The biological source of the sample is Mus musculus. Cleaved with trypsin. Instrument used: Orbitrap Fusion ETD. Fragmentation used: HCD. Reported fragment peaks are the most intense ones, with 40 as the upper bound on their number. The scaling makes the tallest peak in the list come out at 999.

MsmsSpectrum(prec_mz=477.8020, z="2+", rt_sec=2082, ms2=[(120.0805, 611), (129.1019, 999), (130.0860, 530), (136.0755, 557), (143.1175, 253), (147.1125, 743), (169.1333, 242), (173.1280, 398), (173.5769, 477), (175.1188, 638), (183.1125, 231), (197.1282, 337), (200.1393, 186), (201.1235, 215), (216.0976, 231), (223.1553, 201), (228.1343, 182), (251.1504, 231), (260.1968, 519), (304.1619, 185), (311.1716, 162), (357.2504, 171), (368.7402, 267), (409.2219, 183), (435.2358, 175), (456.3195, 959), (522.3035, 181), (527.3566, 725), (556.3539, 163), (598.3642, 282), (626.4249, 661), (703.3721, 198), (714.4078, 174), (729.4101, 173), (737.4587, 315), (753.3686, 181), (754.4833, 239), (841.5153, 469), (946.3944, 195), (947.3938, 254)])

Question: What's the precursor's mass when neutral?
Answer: 953.589 Da = 2 × (m/z − 1.00728).

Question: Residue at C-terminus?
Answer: It is lysine (K).

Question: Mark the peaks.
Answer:
- y1 +K, 147.11
- y2 +L, 260.20
- y4 +PV, 456.32
- y5 +A, 527.36
- y6 +V, 626.42
- y7 +Q, 754.48
- y8 +S, 841.52
- b2 +LS, 201.12
- y1-H2O, 129.10
- y1-NH3, 130.09
- y7-NH3, 737.46
- b2-H2O, 183.11
- b3-H2O, 311.17
- a2, 173.13
- int. PV-CO, 169.13
- int. PV, 197.13
- int. QV-CO, 200.14
- int. SQ, 216.10
- int. QV, 228.13

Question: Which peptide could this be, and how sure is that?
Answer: LSQVAPVLK
Match confidence: 99%
Alternatives: none close

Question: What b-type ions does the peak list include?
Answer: b2.

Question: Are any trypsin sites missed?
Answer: No.

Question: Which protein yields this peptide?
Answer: Cysteine sulfinic acid decarboxylase (Csad, Q9DBE0), residues 434 to 442.